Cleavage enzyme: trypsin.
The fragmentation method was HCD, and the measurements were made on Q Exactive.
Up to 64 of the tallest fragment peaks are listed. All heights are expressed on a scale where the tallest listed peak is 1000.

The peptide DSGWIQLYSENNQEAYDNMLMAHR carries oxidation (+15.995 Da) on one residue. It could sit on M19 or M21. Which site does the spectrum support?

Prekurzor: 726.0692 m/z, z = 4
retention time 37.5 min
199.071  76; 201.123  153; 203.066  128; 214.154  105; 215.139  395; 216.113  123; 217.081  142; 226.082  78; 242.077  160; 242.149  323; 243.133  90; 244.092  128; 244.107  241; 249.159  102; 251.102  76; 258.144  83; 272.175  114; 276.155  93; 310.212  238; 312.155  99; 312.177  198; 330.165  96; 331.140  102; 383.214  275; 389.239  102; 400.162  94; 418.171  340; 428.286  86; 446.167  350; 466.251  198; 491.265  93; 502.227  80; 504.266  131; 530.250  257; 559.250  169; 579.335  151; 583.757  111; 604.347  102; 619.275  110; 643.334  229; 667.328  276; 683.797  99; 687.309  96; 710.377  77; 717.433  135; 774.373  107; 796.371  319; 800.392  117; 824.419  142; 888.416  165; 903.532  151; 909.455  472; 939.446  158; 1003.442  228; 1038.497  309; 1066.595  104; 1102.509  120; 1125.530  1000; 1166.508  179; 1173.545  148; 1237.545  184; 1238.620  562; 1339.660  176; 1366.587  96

It is on M21, making the peptide DSGWIQLYSENNQEAYDNMLM(+15.99)AHR. The site that agrees with y4 at 530.250 and y5 at 643.334 is M21 and not M19.

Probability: 99%
Fragment matches: 203.07 [b2], 242.08 [b3-H2O], 312.18 [y2], 331.14 [internal SGW], 383.21 [y3], 418.17 [a4], 446.17 [b4], 466.25 [y4-CH4SO], 502.23 [y8++], 530.25 [y4], 559.25 [b5], 579.34 [y5-CH4SO], 583.76 [y9++], 619.28 [y10++], 643.33 [y5], 683.80 [y11++], 687.31 [b6], 710.38 [y6-CH4SO], 774.37 [y6], 800.39 [b7], 824.42 [y7-CH4SO], 888.42 [y7], 939.45 [y8-CH4SO], 1003.44 [y8], 1102.51 [y9-CH4SO], 1166.51 [y9], 1173.55 [y10-CH4SO], 1237.55 [y10], 1366.59 [y11]